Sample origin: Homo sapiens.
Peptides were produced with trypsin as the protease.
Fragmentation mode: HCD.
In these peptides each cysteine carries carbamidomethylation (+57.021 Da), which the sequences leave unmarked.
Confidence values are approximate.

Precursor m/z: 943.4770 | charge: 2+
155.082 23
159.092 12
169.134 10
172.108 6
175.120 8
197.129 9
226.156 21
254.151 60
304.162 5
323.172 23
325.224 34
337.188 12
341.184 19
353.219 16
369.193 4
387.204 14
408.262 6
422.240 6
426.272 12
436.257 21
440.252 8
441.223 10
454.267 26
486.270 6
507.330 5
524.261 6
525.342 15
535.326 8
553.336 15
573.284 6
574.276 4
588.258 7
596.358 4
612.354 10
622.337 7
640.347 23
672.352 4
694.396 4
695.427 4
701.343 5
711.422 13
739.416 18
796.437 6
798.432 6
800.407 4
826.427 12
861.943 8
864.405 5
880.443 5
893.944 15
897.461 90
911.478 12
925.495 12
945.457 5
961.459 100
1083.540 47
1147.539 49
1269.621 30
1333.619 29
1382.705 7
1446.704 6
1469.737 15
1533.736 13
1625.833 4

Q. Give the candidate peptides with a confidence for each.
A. VPGVSLWWPYLM(ox)HER, 0.99

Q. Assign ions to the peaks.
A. 155.082 -> internal-PG, 159.092 -> immonium W, 169.134 -> a2, 175.120 -> y1, 197.129 -> b2, 226.156 -> a3, 254.151 -> b3, 304.162 -> y2, 325.224 -> a4, 341.184 -> internal-PGVS, 353.219 -> b4, 369.193 -> internal-SLW-H2O, 387.204 -> internal-SLW, 422.240 -> b5-H2O, 440.252 -> b5, 441.223 -> y3, 454.267 -> internal-PGVSL, 486.270 -> internal-VSLW, 524.261 -> y4-CH4SO, 525.342 -> a6, 535.326 -> b6-H2O, 553.336 -> b6, 573.284 -> internal-SLWW, 574.276 -> y8++, 588.258 -> y4, 640.347 -> internal-PGVSLW, 701.343 -> y5, 711.422 -> a7, 739.416 -> b7, 800.407 -> y6-CH4SO, 861.943 -> y14-CH4SO++, 864.405 -> y6, 893.944 -> y14++, 897.461 -> y7-CH4SO, 911.478 -> prec-CH4SO++, 925.495 -> b8, 961.459 -> y7, 1083.540 -> y8-CH4SO, 1147.539 -> y8, 1269.621 -> y9-CH4SO, 1333.619 -> y9, 1382.705 -> y10-CH4SO, 1446.704 -> y10, 1469.737 -> y11-CH4SO, 1533.736 -> y11, 1625.833 -> y13-CH4SO